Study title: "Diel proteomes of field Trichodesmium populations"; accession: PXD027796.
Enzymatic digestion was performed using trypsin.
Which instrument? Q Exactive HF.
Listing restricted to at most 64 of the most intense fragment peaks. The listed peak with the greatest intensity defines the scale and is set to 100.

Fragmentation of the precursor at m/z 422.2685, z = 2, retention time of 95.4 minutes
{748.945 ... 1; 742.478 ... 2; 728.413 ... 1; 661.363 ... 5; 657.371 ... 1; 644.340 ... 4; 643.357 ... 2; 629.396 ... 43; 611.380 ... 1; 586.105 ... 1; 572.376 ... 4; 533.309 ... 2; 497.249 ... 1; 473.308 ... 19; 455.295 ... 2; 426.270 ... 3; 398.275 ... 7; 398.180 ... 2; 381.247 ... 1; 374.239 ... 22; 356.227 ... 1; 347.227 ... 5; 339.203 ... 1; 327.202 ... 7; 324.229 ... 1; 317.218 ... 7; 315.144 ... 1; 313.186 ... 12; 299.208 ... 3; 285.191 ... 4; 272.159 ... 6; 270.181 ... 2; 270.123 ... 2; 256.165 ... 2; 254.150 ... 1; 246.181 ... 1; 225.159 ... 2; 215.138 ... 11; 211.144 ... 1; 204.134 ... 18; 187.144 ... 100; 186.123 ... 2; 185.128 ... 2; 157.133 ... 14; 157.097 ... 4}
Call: TLGVVGLGK (confidence 0.99)
Modified residues: none
Elemental formula: C38H70N10O11
Calculated monoisotopic mass: 842.5226 Da
Mass error: -0.1 ppm
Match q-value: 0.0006
Precursor neutral mass: 842.522 Da
Residues the ladder does not order: G8-K9
Identified fragments: 157.097 = internal GV, 186.123 = y2-H2O, 187.144 = a2, 204.134 = y2, 215.138 = b2, 254.150 = b3-H2O, 256.165 = internal GVV, 270.181 = internal LGV, 272.159 = b3, 299.208 = y3-H2O, 313.186 = internal GVVG, 317.218 = y3, 327.202 = internal VGLG, 356.227 = y4-H2O, 374.239 = y4, 473.308 = y5, 572.376 = y6, 629.396 = y7, 742.478 = y8